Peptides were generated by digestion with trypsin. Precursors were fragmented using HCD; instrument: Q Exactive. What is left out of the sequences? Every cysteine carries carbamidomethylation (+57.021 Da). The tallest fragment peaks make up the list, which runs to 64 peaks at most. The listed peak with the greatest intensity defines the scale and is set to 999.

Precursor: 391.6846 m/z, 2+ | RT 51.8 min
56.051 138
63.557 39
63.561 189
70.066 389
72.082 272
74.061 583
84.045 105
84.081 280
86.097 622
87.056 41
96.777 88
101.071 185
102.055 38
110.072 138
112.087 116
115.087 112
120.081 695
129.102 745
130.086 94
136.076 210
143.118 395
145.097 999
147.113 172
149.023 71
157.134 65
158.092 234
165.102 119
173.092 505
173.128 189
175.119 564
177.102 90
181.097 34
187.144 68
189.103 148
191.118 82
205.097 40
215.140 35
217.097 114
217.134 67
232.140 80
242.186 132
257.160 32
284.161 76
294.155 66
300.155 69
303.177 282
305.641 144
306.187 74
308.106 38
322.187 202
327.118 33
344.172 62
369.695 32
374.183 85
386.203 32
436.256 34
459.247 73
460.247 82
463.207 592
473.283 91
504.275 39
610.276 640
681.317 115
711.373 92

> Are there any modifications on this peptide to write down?
No modifications to list.

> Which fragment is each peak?
175.119	y1+ +R
232.140	y2+ +G
303.177	y3+ +A
463.207	y4+ +C
610.276	y5+ +F
305.641	y5++
681.317	y6+ +A
173.092	b2+ +TA
158.092	y1-NH3+
74.061	a1+
145.097	a2+
308.106	int. FC
112.087	immonium R-NH3
120.081	immonium F

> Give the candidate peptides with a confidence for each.
TAFCAGR
P(correct): 99%

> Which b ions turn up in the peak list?
b2.

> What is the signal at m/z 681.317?
The peak at m/z 681.317 is assigned to y6+, which represents the last 6 residues (AFCAGR), charge 1+.